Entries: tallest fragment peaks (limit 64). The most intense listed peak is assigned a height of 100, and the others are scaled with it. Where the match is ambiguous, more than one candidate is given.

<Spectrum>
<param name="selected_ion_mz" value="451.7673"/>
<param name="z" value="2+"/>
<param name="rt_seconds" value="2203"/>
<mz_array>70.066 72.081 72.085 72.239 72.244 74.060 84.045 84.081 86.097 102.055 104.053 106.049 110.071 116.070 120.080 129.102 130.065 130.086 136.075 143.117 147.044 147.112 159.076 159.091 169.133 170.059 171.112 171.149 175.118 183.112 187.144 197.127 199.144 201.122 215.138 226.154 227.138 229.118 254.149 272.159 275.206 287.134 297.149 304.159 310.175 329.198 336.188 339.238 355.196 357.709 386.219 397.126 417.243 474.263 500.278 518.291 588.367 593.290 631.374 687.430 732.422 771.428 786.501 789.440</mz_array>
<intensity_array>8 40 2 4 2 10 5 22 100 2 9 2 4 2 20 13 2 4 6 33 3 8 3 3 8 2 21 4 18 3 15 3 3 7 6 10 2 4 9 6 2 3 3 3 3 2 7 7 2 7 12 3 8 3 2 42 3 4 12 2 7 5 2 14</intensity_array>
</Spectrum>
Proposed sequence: LGTITLER
Confidence in the match: very high
Modifications: none | Chemical formula: C39H71N11O13 | Monoisotopic mass: 901.5233 Da | Precursor error: -3.6 ppm | Backbone bonds with an ion: 7 of 7 | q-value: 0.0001 | Precursor neutral mass: 901.520 Da | Order taken from the database: none
Assignments: 86.097 immonium L/I | 518.291 y4 | 143.117 a2 | 171.112 b2 | 175.118 y1 | 187.144 int(TI-28) | 789.440 y7 | 631.374 y5 | 386.219 y7-18^2 | 74.060 immonium T | 254.149 b3-18 | 417.243 y3 | 357.709 y6-18^2 | 732.422 y6 | 272.159 b3 | 215.138 int(TI) | 84.045 immonium E-18 | 771.428 y7-18 | 304.159 y2 | 287.134 y2-17 | 197.127 int(TI-18) | 159.076 int(GT) | 102.055 immonium E | 500.278 y4-18

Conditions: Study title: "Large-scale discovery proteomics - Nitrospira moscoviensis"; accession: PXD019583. Species: Nitrospira moscoviensis. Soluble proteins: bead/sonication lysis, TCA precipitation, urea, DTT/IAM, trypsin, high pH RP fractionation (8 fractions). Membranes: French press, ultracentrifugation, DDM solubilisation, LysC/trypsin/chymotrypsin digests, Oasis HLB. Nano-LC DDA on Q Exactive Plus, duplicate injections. Digestion was done with trypsin.